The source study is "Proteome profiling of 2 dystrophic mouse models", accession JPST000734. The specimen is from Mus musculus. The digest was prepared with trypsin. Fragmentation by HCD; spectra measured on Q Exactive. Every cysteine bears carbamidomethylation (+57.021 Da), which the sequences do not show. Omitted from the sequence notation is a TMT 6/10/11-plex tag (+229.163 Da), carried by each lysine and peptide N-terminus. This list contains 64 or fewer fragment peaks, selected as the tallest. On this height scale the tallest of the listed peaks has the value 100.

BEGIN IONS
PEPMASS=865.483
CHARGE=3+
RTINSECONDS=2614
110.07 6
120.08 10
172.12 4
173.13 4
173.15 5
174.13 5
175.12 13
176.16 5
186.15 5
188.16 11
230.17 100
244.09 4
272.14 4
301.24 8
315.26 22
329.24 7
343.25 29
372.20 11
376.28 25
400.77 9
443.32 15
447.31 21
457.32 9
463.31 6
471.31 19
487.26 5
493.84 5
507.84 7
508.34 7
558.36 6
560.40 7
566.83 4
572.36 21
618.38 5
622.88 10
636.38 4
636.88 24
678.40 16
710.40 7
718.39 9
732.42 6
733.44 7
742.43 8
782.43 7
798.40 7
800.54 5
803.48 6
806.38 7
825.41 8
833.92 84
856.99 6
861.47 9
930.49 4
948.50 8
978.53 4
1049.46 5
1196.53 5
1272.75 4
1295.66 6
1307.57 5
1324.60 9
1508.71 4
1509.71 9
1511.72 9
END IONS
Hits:
- VKNLTEEM[+31.9898]AGLDENIAK | high
Modified residues: dioxidation on M8
Chemical formula: C103[13C]12H195N24[15N]3O37S
Share of listed intensity explained: 38%
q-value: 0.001
Precursor neutral mass: 2593.427 Da
Assigned peaks:
376.28  y1
447.31  y2
560.40  y3
803.48  y5
329.24  b1
800.54  b3
400.77  b3++
457.32  b4++
507.84  b5++
572.36  b6++
1272.75  b7
636.88  b7++
718.39  b8++
782.43  b10++
301.24  a1
230.17  tag ion
508.34  b5++ M+1